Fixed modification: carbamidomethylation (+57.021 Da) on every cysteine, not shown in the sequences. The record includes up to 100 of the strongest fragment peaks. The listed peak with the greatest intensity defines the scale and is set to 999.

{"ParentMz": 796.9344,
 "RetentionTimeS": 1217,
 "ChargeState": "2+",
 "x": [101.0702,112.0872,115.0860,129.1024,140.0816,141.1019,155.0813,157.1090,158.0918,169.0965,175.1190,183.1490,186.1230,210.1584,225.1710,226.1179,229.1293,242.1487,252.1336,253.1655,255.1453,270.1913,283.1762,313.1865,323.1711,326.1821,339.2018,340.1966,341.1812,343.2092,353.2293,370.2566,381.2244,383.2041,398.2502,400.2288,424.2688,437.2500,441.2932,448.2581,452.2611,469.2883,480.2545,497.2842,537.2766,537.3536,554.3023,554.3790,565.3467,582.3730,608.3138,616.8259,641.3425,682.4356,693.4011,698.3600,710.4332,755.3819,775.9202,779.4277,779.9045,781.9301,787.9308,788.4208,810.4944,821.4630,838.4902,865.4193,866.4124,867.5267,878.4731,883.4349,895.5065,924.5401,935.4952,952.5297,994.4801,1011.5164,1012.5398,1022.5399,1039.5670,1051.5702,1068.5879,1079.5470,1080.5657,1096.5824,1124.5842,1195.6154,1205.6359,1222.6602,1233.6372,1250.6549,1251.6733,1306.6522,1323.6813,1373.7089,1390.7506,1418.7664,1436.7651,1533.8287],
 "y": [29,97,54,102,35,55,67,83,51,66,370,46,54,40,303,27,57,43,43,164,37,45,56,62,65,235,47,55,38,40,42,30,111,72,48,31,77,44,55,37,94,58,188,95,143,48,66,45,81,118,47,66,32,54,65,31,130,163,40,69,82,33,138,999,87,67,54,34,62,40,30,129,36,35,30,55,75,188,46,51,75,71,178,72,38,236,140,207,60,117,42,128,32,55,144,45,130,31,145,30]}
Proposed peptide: RLQALQQGGSGPGPAR, 99%
Mods: none | Theoretical neutral mass: 1591.8543 Da | Explained intensity: 81% | Bonds covered: 14 of 15 | Residues whose order the peaks leave open: P14-A15
Ion assignments: 175.1190 [y1]; 343.2092 [y3]; 400.2288 [y4]; 497.2842 [y5]; 554.3023 [y6]; 641.3425 [y7]; 698.3600 [y8]; 755.3819 [y9]; 883.4349 [y10]; 1011.5164 [y11]; 1124.5842 [y12]; 1195.6154 [y13]; 1323.6813 [y14]; 1436.7651 [y15]; 270.1913 [b2]; 398.2502 [b3]; 469.2883 [b4]; 582.3730 [b5]; 710.4332 [b6]; 838.4902 [b7]; 895.5065 [b8]; 448.2581 [b8 2+]; 952.5297 [b9]; 1039.5670 [b10]; 1096.5824 [b11]; 1250.6549 [b13]; 1418.7664 [b15]; 157.1090 [y1-H2O]; 158.0918 [y1-NH3]; 229.1293 [y2-NH3]; 326.1821 [y3-NH3]; 383.2041 [y4-NH3]; 480.2545 [y5-NH3]; 537.2766 [y6-NH3]; 865.4193 [y10-H2O]; 866.4124 [y10-NH3]; 994.4801 [y11-NH3]; 1306.6522 [y14-NH3]; 253.1655 [b2-NH3]; 381.2244 [b3-NH3]; 452.2611 [b4-NH3]; 565.3467 [b5-NH3]; 693.4011 [b6-NH3]; 821.4630 [b7-NH3]; 878.4731 [b8-NH3]; 935.4952 [b9-NH3]; 1022.5399 [b10-NH3]; 1079.5470 [b11-NH3]; 1233.6372 [b13-NH3]; 616.8259 [b13-H2O 2+]; 370.2566 [a3]; 441.2932 [a4]; 554.3790 [a5]; 682.4356 [a6]; 810.4944 [a7]; 924.5401 [a9]; 1068.5879 [a11]; 1222.6602 [a13]; 1390.7506 [a15]; 787.9308 [prec-H2O 2+]; 788.4208 [prec-NH3 2+]; 141.1019 [internal PA-CO]; 155.0813 [internal GP]; 169.0965 [internal PA]; 226.1179 [internal GPA]; 242.1487 [internal LQ]; 252.1336 [internal PGP]; 313.1865 [internal LQA]; 323.1711 [internal PGPA]; 101.0702 [immonium Q]; 112.0872 [immonium R-NH3]

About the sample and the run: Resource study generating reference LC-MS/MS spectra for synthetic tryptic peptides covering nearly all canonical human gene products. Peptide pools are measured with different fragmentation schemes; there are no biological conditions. Fragmentation type: HCD. Origin: chemical peptide synthesis.